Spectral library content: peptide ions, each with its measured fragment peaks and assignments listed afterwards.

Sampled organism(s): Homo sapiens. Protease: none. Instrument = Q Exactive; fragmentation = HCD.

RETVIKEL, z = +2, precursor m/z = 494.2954
-----
(70.07;4)
(72.08;7) imm(V)
(72.95;1)
(80.83;2)
(84.05;5) imm(E-18)
(84.08;23) imm(K-17)
(86.10;35) imm(L/I)
(97.07;2)
(102.06;15) imm(E)
(129.10;94)
(132.10;16) y1
(157.11;2)
(159.08;1)
(173.09;3)
(187.07;1)
(195.11;18)
(197.13;12)
(201.09;4)
(212.14;4)
(213.12;4)
(215.14;1)
(225.12;2)
(240.13;10) int. KE-18
(242.19;6) int. IK
(243.11;1)
(243.13;74) y2-18
(243.16;1)
(258.14;5) int. KE
(261.14;9) y2
(286.15;1) b2
(353.22;3)
(371.23;4) y3-18
(387.20;2) b3
(389.24;18) y3
(405.75;1)
(410.74;1)
(414.75;8)
(419.74;41) b7-18^2
(428.23;1)
(428.69;1)
(428.75;92) b7^2
(437.75;25)
(458.27;4) a4
(471.29;5)
(485.29;12) p-18^2
(486.27;27) b4
(502.32;1) y4
(554.34;1)
(571.36;25) a5
(582.32;2) b5-17
(599.25;1)
(599.35;100) b5
(599.45;2)
(616.38;16)
(672.41;1)
(683.41;1)
(710.42;5) b6-17
(727.45;79) b6
(758.33;1)
(856.48;2)
(874.50;1)
(969.51;1)
-----
Chance of being right: 85%
Could also be: ISRELKEI (confidence 10%)

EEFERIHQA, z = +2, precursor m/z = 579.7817
-----
(84.05;36) imm(E-18)
(84.08;39)
(86.10;62) imm(L/I)
(101.07;48) imm(Q)
(102.06;28) a1
(104.07;28)
(110.07;52) imm(H)
(120.08;29) imm(F)
(122.08;16)
(129.10;70)
(132.10;14)
(136.08;17)
(166.05;12)
(173.09;11)
(200.10;73) y2-18
(201.09;66) y2-17
(213.09;11)
(216.12;49)
(217.08;11)
(218.11;47) y2
(231.10;43) a2
(240.13;12)
(241.08;22) b2-18
(259.09;31) b2
(266.13;15) int. HQ
(355.17;28) y3
(448.22;24)
(450.74;18) y7^2
(457.23;20)
(462.23;13) b7-18^2
(470.73;19)
(471.23;26) b7^2
(479.74;23)
(492.78;33)
(501.29;10)
(504.79;10)
(505.29;11)
(513.80;84)
(515.26;15) y8^2
(521.26;10)
(522.80;38)
(526.25;28) b8-18^2
(535.26;53) b8^2
(544.26;15)
(549.82;11)
(557.33;19)
(558.33;35)
(562.26;39)
(570.34;81)
(570.77;33) p-18^2
(570.85;100)
(571.28;63)
(571.76;28)
(624.36;12) y5
(691.30;21) b5
(753.40;15) y6
(776.40;16) a6
(786.37;14) b6-18
(804.39;32) b6
(883.45;11)
(900.47;46) y7
(913.45;15) a7
(923.44;37) b7-18
(941.45;94) b7
-----
Chance of being right: 99%